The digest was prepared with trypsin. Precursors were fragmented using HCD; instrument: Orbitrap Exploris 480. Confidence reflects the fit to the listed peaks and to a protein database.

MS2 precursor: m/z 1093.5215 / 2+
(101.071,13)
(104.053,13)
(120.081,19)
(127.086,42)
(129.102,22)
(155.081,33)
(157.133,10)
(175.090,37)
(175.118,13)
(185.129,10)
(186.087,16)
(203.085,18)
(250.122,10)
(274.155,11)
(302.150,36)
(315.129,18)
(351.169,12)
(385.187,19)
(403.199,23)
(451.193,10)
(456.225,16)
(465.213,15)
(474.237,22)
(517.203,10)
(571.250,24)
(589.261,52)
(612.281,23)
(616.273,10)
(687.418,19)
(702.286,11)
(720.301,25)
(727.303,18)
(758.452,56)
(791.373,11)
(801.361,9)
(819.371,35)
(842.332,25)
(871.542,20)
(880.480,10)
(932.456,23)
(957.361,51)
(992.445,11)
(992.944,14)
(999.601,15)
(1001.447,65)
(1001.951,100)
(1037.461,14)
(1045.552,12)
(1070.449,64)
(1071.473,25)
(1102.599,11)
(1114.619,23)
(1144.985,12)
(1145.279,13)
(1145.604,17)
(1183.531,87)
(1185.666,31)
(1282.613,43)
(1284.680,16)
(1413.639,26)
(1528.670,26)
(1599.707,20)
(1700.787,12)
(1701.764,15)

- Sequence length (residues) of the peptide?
  Length: 20 residues.

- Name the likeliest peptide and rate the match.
  IAPGFTADMVLLDDDFNTCK
P(correct): 90%

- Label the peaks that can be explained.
  - immonium M, 104.05
- immonium F, 120.08
- y1-H2O, 129.10
- a2, 157.13
- b2, 185.13
- y2, 250.12
- internal-PGF, 302.15
- y3, 351.17
- internal-PGFT, 403.20
- y4, 465.21
- internal-PGFTA, 474.24
- internal-PGFTAD, 589.26
- y5, 612.28
- y6, 727.30
- y7, 842.33
- y8, 957.36
- y18-H2O 2+, 992.45
- y18-NH3 2+, 992.94
- y18 2+, 1001.45
- y18 2+ iso1, 1001.95
- y9, 1070.45
- y10, 1183.53
- y11, 1282.61
- y12, 1413.64
- y13, 1528.67
- y14, 1599.71

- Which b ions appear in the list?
  b2.

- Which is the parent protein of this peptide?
  N-acetylglucosamine-6-phosphate deacetylase (Amuc_0948, B2UQP5), residues 352 to 371.

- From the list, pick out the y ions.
  y2, y3, y4, y5, y6, y7, y8, y9, y10, y11, y12, y13, y14 and y18.

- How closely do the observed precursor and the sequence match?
  Error in ppm: +9.7 (calculated m/z 1093.5108).